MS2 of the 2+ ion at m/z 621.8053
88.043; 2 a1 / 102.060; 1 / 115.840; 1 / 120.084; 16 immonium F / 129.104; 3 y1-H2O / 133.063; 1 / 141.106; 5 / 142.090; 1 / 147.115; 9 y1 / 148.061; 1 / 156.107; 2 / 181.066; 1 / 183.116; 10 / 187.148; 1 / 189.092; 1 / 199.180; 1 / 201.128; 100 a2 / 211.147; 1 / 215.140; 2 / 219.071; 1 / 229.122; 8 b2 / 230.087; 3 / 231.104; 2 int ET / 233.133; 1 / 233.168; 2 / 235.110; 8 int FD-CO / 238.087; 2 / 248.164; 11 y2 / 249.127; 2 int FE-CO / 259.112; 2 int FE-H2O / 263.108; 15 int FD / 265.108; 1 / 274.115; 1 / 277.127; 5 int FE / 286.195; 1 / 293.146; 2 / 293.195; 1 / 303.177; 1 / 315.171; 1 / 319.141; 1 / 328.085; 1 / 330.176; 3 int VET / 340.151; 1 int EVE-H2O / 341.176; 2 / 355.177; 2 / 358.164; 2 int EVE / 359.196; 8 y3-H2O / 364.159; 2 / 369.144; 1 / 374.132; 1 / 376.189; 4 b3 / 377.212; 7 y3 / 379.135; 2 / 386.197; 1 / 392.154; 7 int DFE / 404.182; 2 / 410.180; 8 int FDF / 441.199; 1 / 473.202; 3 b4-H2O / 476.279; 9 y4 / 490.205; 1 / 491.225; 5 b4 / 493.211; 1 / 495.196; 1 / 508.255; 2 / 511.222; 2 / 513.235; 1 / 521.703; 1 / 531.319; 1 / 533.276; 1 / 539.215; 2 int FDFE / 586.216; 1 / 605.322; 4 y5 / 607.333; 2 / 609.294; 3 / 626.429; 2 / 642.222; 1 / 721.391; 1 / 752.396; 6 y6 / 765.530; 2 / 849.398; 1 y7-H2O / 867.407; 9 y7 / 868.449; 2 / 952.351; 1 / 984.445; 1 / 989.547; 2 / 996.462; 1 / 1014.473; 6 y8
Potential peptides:
- DIFDFEVETK (99%)
Precursor error: +11.6 ppm | Precursor neutral mass: 1241.596 Da | Order taken from the database: D1-I2

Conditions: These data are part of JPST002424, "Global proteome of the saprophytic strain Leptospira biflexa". Experimental condition: organism: Leptospira biflexa; strain: serovar Patoc strain Patoc 1 (Paris); fraction: gel section 11. The peptides come from proteins digested with trypsin. Instrument used: Q Exactive.